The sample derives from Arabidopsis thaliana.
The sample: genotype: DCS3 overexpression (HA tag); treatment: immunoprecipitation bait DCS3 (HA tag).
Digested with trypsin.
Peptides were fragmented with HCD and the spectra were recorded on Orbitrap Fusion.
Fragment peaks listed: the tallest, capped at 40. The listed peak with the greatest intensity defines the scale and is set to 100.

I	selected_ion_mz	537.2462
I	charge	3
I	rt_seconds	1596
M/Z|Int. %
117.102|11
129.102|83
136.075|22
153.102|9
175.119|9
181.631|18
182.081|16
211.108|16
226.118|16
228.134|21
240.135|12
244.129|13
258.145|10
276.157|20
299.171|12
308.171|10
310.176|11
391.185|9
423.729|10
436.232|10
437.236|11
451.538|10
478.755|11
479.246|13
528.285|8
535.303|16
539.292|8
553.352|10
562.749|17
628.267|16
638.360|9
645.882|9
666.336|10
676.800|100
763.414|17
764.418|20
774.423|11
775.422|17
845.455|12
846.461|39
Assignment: KEPMEVDDDYGRR - very high
Mods: none | Formula: C66H104N20O25S | Theoretical neutral mass: 1608.7202 Da | Error: -2.1 ppm | Cleavages seen: 7 of 12 | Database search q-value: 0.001 | Stretches of unproven order: K1-E2, E5-D7, Y10-R12
Explained peaks: 136.075 immonium Y | 175.119 y1+ | 240.135 b2-H2O+ | 258.145 b2+ | 276.157 y4++ | 391.185 y6++ | 451.538 y11+++ | 562.749 y9++ | 628.267 y10++ | 666.336 y5+ | 676.800 y11++